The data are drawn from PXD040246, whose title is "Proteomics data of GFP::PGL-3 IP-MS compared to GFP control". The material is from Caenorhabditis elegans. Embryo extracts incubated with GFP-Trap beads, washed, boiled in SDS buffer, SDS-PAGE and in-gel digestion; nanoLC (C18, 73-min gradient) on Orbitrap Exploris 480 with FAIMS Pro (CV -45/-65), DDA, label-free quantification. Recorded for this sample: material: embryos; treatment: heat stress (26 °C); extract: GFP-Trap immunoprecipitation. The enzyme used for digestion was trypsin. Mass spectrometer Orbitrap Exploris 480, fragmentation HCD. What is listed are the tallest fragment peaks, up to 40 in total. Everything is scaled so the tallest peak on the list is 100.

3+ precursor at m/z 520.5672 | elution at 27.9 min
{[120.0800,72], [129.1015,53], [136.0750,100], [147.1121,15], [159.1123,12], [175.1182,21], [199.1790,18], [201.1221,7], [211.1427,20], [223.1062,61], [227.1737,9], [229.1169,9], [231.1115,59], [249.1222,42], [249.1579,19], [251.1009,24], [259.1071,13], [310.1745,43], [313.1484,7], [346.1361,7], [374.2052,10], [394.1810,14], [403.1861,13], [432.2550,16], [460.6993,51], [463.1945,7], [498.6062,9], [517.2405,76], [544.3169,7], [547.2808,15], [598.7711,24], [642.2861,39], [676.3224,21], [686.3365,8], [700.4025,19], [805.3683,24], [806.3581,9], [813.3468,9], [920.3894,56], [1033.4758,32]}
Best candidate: EFSYLDEEDKER - 0.99
Modifications: none; Mass error: +0.7 ppm; Protein match: DnaJ homolog subfamily C member 2 (dnj-11, Q94216); Species: Caenorhabditis elegans; Order not shown by the fragments: E1-F2, K10-E11
Ion assignments: 136.0750 is immonium Y, 517.2405 is y8²⁺, 120.0800 is immonium F, 223.1062 is internal SY-CO, 920.3894 is y7, 460.6993 is y7²⁺, 249.1222 is a2, 642.2861 is y10²⁺, 1033.4758 is y8, 251.1009 is internal SY, 805.3683 is y6, 598.7711 is y9²⁺, 676.3224 is y5, 175.1182 is y1, 432.2550 is y3, 547.2808 is y4, 394.1810 is y6-H2O²⁺, 403.1861 is y6²⁺, 259.1071 is b2-H2O, 229.1169 is internal LD, 201.1221 is internal LD-CO, 346.1361 is b3-H2O